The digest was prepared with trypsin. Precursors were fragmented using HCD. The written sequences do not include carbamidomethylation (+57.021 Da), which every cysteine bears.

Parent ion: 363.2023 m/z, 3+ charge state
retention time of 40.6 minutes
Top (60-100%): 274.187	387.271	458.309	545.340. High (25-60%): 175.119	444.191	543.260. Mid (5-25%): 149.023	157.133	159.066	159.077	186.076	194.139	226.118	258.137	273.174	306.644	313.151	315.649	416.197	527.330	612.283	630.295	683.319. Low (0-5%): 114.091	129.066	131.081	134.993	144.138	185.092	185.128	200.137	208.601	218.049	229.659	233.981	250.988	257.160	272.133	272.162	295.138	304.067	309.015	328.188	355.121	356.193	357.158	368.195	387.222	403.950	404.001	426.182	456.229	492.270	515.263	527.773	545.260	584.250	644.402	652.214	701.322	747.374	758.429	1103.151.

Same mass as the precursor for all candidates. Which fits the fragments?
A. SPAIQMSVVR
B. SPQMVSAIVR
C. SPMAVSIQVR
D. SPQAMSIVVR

B - SPQMVSAIVR. The b and y ion matches total 3 for A, 15 for B, 3 for C and 4 for D.

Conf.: secure
Peaks accounted for: [(131.081, "internal SA-CO"), (157.133, "internal AI-CO"), (159.077, "internal SA"), (175.119, "y1+"), (185.092, "b2+"), (185.128, "internal AI"), (194.139, "y3++"), (226.118, "internal PQ"), (229.659, "y4++"), (257.160, "y2-NH3+"), (272.162, "internal SAI"), (273.174, "y5++"), (274.187, "y2+"), (295.138, "b3-H2O+"), (313.151, "b3+"), (357.158, "internal PQM"), (387.271, "y3+"), (416.197, "a4+"), (426.182, "b4-H2O+"), (444.191, "b4+"), (456.229, "internal PQMV"), (458.309, "y4+"), (492.270, "y9-NH3++"), (515.263, "a5+"), (527.330, "y5-H2O+"), (543.260, "b5+"), (545.340, "y5+"), (612.283, "b6-H2O+"), (630.295, "b6+"), (644.402, "y6+"), (683.319, "b7-H2O+"), (701.322, "b7+"), (758.429, "y7-NH3+")]